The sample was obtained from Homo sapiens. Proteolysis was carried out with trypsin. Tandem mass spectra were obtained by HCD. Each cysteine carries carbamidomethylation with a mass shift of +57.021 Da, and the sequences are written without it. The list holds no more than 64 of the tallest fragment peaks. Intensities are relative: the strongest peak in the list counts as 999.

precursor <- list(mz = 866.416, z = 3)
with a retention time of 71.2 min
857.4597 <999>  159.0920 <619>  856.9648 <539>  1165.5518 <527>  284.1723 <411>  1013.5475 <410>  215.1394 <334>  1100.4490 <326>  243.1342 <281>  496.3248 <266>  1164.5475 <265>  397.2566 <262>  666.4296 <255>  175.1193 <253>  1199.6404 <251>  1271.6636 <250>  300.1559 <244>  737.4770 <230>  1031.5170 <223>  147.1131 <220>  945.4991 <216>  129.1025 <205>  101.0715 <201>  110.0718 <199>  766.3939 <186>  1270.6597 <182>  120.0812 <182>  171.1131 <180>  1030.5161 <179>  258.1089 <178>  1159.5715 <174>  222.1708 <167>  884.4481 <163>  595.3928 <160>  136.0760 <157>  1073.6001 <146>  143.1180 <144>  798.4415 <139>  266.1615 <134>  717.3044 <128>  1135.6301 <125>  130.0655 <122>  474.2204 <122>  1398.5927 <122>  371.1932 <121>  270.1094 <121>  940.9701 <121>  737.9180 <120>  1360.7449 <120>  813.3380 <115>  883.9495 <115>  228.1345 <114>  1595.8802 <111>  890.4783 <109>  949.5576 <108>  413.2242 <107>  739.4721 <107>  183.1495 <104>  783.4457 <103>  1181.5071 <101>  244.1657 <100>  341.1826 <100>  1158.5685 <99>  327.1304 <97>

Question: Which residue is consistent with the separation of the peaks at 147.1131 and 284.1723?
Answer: The gap amounts to 137.0592; the matching residue is histidine (H) at residue mass 137.0589.

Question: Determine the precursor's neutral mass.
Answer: The calculation (m/z − 1.00728) × 3 returns 2596.226 Da.

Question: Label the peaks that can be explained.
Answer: 147.1131 [y1 +K]; 284.1723 [y2 +H]; 397.2566 [y3 +I]; 496.3248 [y4 +V]; 595.3928 [y5 +V]; 666.4296 [y6 +A]; 1013.5475 [y9 +M(ox)EA]; 1270.6597 [y11 +AW]; 883.9495 [y16^2]; 940.9701 [y18^2 +GG]; 171.1131 [b2 +LG]; 474.2204 [b5 +TSD]; 717.3044 [b8 +GGE]; 1100.4490 [b13]; 129.1025 [y1-H2O]; 266.1615 [y2-H2O]; 1135.6301 [y10-CH4SO]; 341.1826 [b4-H2O]; 813.3380 [b10-H2O]; 1181.5071 [b14-H2O]; 143.1180 [a2]; 244.1657 [a3]; 270.1094 [int. PGD]; 327.1304 [int. GPGD]; 371.1932 [int. EAAV]; 101.0715 [imm. Q]; 110.0718 [imm. H]; 159.0920 [imm. W]; 884.4481 [y16^2 13C]; 1271.6636 [y11 13C]

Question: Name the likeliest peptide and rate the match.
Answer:
- LGTSDGGEGGPGDVQAWM(ox)EAAVVIHK [0.99]

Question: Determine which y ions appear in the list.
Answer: y1, y2, y3, y4, y5, y6, y9, y11, y16 and y18.

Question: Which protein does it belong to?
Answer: Barttin (BSND, Q8WZ55), residues 141 to 166.